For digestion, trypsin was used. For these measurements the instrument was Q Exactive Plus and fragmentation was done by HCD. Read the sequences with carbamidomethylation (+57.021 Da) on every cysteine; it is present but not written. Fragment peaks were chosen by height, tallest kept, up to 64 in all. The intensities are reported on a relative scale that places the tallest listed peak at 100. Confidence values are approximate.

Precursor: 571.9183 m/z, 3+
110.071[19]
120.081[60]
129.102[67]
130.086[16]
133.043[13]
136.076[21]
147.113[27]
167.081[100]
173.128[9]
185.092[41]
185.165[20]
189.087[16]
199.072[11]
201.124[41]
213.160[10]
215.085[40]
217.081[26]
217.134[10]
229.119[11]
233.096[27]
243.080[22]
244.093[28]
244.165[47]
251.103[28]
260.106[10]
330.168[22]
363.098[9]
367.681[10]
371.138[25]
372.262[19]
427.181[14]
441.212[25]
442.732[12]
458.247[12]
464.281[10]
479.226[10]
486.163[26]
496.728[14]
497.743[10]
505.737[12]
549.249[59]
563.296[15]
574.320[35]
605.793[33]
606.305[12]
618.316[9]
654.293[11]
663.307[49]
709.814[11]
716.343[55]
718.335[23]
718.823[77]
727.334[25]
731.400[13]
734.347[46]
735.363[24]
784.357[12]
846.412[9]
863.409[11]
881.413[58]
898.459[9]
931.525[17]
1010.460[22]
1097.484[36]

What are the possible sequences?
* EMQDLSEFCSDKPK (99%)

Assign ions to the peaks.
718.823 y12-NH3(2+) | 129.102 y1-H2O | 120.081 imm(F) | 549.249 y9(2+) | 881.413 y7 | 716.343 y6-H2O | 663.307 y11(2+) | 244.165 y2 | 734.347 y6 | 201.124 internal LS | 1097.484 y9 | 574.320 y5 | 605.793 y10(2+) | 244.093 internal QD | 233.096 a2 | 147.113 y1 | 486.163 b4-H2O | 217.081 internal SE | 371.138 b3-H2O | 441.212 y7(2+) | 727.334 y12(2+) | 718.335 y12-H2O(2+) | 243.080 b2-H2O | 1010.460 y8 | 330.168 internal LSE | 372.262 y3 | 189.087 internal SE-CO | 130.086 y1-NH3 | 496.728 y8-H2O(2+) | 133.043 imm(C(cam)) | 505.737 y8(2+) | 199.072 internal SE-H2O | 863.409 y7-H2O | 229.119 internal DL | 654.293 y11-H2O(2+) | 260.106 internal MQ | 367.681 y6(2+) | 363.098 internal CSD | 173.128 internal LS-CO

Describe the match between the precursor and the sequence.
Error in ppm: -3.2 (calculated m/z 571.9201).